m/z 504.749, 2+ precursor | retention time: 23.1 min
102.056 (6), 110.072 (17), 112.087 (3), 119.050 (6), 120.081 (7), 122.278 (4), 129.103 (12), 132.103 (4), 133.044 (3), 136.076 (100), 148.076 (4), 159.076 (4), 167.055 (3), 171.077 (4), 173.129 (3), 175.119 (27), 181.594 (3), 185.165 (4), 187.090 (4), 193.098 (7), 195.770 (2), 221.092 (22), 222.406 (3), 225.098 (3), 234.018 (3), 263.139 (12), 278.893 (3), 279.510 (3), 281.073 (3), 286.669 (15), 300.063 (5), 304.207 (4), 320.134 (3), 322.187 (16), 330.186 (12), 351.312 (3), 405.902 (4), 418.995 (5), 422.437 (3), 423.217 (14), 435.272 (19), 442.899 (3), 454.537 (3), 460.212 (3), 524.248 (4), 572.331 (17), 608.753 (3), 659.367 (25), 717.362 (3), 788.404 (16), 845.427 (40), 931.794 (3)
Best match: YGESHLFR, 0.99
Modified residues: none | Molecular formula: C46H65N13O13 | Bond coverage: 7 of 7 | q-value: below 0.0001 | Protein: Collagen alpha-1(VI) chain (COL6A1, P12109) | Location: 998-1005 | Organism: Homo sapiens | Specificity: one end was not made by the enzyme
Assignments:
  102.056 imm E
  110.072 imm H
  112.087 imm R-NH3
  120.081 imm F
  136.076 imm Y
  175.119 y1
  193.098 a2
  221.092 b2
  225.098 SH internal
  286.669 y4 2+
  322.187 y2
  330.186 y5 2+
  423.217 y7 2+
  435.272 y3
  572.331 y4
  659.367 y5
  788.404 y6
  845.427 y7

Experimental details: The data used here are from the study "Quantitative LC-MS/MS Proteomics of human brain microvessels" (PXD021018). This one is from Homo sapiens. The sample: material: brain microvessels; extract: tryptic peptides (FASP). Proteins were digested with trypsin. Acquisition details: instrument Q Exactive HF, fragmentation HCD.